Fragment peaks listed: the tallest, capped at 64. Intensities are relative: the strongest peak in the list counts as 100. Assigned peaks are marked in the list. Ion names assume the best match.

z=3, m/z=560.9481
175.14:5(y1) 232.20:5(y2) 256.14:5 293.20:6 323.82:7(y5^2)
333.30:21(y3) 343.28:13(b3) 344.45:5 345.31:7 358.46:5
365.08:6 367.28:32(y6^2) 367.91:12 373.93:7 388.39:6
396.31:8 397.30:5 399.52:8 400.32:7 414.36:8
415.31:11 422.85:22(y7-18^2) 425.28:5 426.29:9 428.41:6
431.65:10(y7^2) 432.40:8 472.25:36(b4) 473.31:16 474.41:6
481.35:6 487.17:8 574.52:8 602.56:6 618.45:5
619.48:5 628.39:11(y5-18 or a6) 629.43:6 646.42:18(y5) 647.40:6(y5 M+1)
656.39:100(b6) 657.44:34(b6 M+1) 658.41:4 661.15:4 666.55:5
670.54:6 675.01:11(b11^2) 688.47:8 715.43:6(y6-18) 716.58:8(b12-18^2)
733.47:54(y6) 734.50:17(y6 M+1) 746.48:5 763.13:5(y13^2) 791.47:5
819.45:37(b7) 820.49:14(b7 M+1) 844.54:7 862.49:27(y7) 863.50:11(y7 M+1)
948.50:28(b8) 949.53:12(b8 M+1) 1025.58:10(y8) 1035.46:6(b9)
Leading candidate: RADEALYESK(+57.02)QTGR
Estimated probability: 0.75
Could also be: none found
Neutral mass: 1679.822 Da

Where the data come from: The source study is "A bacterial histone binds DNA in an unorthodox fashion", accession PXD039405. Protease used: trypsin. For these spectra the fragmentation method was CID. Low-resolution MS/MS; allow 0.5 m/z on fragment masses.